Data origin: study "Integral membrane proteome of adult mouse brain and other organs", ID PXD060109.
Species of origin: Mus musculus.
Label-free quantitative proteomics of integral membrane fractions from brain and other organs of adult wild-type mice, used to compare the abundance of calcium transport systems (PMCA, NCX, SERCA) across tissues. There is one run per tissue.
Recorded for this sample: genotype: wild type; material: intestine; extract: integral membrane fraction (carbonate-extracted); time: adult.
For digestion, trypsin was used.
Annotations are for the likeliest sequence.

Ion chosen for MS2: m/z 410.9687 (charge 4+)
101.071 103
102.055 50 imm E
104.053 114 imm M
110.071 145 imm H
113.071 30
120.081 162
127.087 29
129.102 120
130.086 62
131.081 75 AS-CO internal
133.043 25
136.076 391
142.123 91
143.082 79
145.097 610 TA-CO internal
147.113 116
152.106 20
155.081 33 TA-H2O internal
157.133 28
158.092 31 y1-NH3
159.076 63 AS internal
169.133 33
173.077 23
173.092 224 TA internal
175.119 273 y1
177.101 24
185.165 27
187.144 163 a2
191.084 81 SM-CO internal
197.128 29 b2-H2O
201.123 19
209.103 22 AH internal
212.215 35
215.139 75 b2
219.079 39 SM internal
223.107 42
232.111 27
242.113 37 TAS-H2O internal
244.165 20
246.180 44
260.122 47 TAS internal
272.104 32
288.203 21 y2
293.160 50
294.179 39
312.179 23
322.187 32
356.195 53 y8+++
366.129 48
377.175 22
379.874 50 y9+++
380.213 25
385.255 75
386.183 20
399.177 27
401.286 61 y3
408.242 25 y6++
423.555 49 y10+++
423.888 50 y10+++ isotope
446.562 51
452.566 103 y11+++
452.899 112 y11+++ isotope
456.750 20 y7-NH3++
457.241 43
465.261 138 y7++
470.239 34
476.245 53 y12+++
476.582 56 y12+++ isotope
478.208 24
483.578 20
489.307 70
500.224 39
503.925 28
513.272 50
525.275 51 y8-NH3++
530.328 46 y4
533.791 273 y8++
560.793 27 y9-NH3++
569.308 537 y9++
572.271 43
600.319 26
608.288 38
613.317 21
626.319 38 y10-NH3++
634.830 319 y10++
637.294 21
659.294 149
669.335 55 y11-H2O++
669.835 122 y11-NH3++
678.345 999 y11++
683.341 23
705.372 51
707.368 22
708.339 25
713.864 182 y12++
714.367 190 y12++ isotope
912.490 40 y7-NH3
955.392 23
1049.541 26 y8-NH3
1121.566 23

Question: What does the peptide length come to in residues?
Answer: Number of residues: 14.

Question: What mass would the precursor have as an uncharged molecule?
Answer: 1639.846 Da. Working: subtract the proton mass 1.00728 from the m/z, then multiply by 4.

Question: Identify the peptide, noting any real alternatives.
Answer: ITASMAHNREELLR
Reliability: 0.99

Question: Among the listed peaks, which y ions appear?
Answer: y1, y2, y3, y4, y6, y7, y8, y9, y10, y11 and y12.

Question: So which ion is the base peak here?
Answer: m/z 678.345, ion y11++, the last 11 residues (SMAHNREELLR), charge 2+.

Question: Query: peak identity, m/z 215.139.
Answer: m/z 215.139 is labelled b2, which refers to the first 2 residues (IT), charge 1+.